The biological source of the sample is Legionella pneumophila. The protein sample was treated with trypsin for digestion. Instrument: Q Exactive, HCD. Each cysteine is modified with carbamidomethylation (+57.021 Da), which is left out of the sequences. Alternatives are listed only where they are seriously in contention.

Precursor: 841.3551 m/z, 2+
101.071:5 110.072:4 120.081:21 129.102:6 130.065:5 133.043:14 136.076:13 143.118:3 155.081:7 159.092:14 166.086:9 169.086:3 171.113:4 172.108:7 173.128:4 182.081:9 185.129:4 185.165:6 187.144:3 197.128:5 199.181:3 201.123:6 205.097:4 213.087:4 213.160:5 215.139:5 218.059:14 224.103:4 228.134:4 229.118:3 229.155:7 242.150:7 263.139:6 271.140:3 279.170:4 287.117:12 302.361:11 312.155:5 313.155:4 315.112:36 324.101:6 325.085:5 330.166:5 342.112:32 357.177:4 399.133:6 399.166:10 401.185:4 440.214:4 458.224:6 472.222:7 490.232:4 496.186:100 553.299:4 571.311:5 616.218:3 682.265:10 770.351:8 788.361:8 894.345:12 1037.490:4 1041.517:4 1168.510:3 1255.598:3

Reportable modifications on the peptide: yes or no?
None to report.

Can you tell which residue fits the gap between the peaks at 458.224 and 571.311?
Observed 113.087, residue mass 113.084, matched to leucine or isoleucine (L/I).

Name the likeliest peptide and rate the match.
LTDAGLGCPDWPGCY 0.99

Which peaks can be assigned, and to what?
182.08 [y1]; 342.11 [y2]; 399.13 [y3]; 496.19 [y4]; 682.27 [y5]; 894.35 [y7]; 215.14 [b2]; 330.17 [b3]; 458.22 [b5]; 571.31 [b6]; 788.36 [b8]; 324.10 [y2-H2O]; 197.13 [b2-H2O]; 312.16 [b3-H2O]; 440.21 [b5-H2O]; 553.30 [b6-H2O]; 770.35 [b8-H2O]; 1168.51 [b11-H2O]; 187.14 [a2]; 143.12 [internal GL-CO]; 155.08 [internal PG]; 171.11 [internal GL]; 213.09 [internal PD]; 218.06 [internal GC]; 228.13 [internal GLG]; 242.15 [internal AGL]; 315.11 [internal GCP]; 357.18 [internal DAGL]; 399.17 [internal PDW]; 133.04 [C(cam) immonium]; 136.08 [Y immonium]; 159.09 [W immonium]